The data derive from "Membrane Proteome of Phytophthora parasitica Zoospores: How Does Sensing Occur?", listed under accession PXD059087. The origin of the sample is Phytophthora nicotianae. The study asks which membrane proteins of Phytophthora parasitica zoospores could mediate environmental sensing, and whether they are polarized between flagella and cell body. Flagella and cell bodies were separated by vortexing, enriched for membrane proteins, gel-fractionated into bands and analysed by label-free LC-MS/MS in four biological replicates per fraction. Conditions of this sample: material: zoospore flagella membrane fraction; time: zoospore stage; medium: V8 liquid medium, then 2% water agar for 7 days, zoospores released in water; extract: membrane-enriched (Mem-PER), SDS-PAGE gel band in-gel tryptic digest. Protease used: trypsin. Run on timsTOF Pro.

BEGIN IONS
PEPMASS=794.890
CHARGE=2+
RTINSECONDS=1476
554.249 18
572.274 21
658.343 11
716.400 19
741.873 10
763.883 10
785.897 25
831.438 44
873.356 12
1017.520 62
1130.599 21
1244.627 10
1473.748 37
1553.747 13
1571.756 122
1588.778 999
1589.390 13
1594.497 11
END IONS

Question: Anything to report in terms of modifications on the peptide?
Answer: Modifications to report: none.

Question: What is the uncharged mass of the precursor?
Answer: 1587.765 Da, from (m/z − 1.00728) × 2.

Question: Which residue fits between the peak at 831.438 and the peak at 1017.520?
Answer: The spacing of 186.082 matches tryptophan (W), whose residue mass is 186.079.

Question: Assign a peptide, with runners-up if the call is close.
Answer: DGTANLWDLNEGKR
Estimated confidence: 99%
Other candidates: none found

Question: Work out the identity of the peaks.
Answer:
m/z 554.25: b_6-H2O
m/z 572.27: b_6
m/z 658.34: y_11++
m/z 716.40: y_6
m/z 785.90: parent-H2O++
m/z 831.44: y_7
m/z 1017.52: y_8
m/z 1130.60: y_9
m/z 1244.63: y_10
m/z 1473.75: y_13
m/z 1588.78: parent

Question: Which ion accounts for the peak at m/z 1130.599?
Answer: m/z 1130.599, ion y_9, the last 9 residues (LWDLNEGKR), charge 1+.